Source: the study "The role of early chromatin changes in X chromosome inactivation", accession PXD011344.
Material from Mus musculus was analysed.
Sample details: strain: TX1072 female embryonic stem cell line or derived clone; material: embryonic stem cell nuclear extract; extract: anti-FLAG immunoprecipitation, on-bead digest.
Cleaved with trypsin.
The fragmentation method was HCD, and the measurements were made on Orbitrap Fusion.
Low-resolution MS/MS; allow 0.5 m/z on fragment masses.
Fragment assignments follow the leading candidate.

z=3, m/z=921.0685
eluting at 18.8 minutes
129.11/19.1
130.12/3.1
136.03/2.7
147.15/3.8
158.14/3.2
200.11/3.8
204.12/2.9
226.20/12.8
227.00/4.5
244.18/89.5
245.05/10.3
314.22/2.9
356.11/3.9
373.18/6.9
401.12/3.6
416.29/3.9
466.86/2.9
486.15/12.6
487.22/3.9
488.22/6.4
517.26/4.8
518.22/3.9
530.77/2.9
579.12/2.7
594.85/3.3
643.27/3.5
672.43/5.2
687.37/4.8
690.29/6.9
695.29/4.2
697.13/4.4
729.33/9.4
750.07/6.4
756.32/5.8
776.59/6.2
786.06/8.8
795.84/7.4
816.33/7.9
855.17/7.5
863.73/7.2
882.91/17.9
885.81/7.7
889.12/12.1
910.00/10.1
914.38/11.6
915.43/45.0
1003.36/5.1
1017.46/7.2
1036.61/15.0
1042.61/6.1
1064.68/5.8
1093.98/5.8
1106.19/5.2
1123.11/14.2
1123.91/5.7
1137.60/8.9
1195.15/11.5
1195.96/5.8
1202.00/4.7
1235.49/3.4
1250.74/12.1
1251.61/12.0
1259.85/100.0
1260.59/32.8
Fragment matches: y(1) +K 147.15; y(4) +GDP 416.29; y(5) +T 517.26; y(7) +PD 729.33; y(20)²⁺ 1036.61; y(21)²⁺ +D 1093.98; y(22)²⁺ +S 1137.60; y(23)²⁺ +D 1195.15; y(25)³⁺ +KE 882.91; b(3) +DKE 373.18; b(4) +D 488.22; b(6) +SD 690.29; b(8)²⁺ +EL 466.86; b(21)²⁺ 1123.11; b(23)²⁺ +TG 1202.00; y(1)-H2O 129.11; b(8)-H2O 914.38; y(2)-H2O or b(2)-H2O 226.20; y(2) or b(2) 244.18; y(9) or y(18)²⁺ 915.43; b(24)-H2O²⁺ or y(24)-H2O²⁺ 1250.74; y(24)²⁺ or b(24)²⁺ 1259.85
Peptide: DKEDSDELEEGRGAVSEGEPDTGDPK
Confidence in the match: very strong, 99%
Modifications: none; Calculated mass: 2760.1846 Da; Share of listed intensity explained: 61%; Protein: REST corepressor 2 (Rcor2, Q8C796); Protein's organism: Mus musculus; Precursor neutral mass: 2760.184 Da; Order taken from the database: K2-E3, E7-L8, E9-E19, P20-D21, D24-P25